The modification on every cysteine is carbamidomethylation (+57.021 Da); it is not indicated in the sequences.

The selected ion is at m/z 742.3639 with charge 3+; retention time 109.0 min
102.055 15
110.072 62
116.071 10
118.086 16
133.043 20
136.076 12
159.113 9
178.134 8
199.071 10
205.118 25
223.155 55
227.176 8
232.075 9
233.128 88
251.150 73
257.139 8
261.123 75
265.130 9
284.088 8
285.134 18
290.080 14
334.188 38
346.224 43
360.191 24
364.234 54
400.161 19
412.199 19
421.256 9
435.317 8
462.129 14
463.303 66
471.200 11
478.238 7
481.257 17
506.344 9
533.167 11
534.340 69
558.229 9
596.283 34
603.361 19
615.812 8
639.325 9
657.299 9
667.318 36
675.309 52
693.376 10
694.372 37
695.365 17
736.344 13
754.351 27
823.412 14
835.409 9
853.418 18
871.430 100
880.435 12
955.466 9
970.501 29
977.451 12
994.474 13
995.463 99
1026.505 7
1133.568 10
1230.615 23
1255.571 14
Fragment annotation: 871.430 is y8, 995.463 is b9, 233.128 is int(PY-CO), 261.123 is int(PY), 251.150 is b2, 534.340 is b5, 463.303 is b4, 110.072 is imm(H), 223.155 is a2, 364.234 is b3, 675.309 is y6, 346.224 is b3-H2O, 334.188 is int(PVH), 694.372 is b6, 667.318 is int(PVHFDA), 596.283 is int(PVHFD), 970.501 is y9, 205.118 is y2, 360.191 is int(PYV), 1230.615 is y11, 133.043 is imm(C(cam)), 400.161 is int(HFD), 853.418 is y8-H2O, 285.134 is int(HF), 481.257 is int(PVHF), 118.086 is y1, 102.055 is imm(E), 823.412 is b7, 462.129 is int(CEGN(+0.98)), 1255.571 is b11, 290.080 is int(CE), 136.076 is imm(Y), 977.451 is b9-H2O, 880.435 is b8, 471.200 is int(HFDA), 693.376 is int(PYVPVH), 1133.568 is y10, 232.075 is int(AC), 835.409 is b15-H2O(2+), 657.299 is y6-H2O, 506.344 is a5, 615.812 is y11(2+), 257.139 is int(HF-CO), 227.176 is int(II)
Call: HIIVACEGN(+0.98)PYVPVHFDASV
Estimated confidence: very high, 98%
Chemical formula: C101H149N25O30S
Theoretical neutral mass: 2224.0623 Da
Protein: Ribonuclease pancreatic (RNASE1, P61823)
Protein's organism: Bos taurus
Precursor neutral mass: 2224.070 Da
Residues whose order the peaks leave open: H1-I2, P13-V14, H15-A18

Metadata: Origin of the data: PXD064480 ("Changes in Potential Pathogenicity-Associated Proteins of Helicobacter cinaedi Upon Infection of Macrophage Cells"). Species sampled: Helicobacter cinaedi CCUG 18818 = ATCC BAA-847. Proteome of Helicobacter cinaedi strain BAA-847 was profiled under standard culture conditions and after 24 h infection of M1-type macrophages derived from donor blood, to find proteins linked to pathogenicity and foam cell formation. Sample details: strain: ATCC BAA-847. Proteolysis: trypsin. Spectrometer: Q Exactive HF.